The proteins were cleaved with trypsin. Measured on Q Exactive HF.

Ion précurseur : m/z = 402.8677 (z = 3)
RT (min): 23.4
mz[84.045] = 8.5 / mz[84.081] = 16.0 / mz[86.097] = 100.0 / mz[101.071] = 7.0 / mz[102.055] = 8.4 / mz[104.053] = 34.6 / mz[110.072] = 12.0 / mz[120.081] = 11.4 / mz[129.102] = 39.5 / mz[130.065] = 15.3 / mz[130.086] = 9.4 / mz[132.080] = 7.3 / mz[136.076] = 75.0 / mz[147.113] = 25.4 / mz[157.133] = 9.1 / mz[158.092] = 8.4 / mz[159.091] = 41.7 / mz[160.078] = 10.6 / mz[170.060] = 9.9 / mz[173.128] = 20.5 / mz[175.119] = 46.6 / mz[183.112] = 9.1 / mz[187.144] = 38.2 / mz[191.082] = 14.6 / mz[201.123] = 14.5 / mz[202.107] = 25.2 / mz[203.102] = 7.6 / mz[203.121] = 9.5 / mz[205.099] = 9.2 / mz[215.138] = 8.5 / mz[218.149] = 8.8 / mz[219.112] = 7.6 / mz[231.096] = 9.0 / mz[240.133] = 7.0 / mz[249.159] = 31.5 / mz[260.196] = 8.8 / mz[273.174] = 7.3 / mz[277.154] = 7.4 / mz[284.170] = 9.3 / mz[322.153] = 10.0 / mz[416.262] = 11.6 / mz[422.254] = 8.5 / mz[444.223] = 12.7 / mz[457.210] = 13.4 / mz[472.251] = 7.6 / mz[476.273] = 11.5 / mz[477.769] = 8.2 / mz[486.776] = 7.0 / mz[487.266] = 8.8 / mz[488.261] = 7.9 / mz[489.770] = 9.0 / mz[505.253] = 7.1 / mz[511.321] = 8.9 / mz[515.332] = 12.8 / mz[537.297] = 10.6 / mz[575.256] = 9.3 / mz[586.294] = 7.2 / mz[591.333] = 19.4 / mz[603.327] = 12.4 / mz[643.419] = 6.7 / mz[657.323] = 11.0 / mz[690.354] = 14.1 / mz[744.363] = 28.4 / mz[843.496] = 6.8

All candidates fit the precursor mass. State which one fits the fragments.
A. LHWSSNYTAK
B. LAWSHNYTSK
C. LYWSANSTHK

Which one? C, LYWSANSTHK. Matches among the b and y ions: 2 for A, 1 for B and 6 for C.

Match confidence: 99%
Fragment annotation:
84.081,K-NH3 immonium
86.097,L/I immonium
110.072,H immonium
129.102,y1-H2O+
130.086,y1-NH3+
136.076,Y immonium
147.113,y1+
159.091,W immonium
249.159,a2+
277.154,b2+
284.170,y2+
457.210,y8-NH3++
472.251,y4+
586.294,y5+
744.363,y7+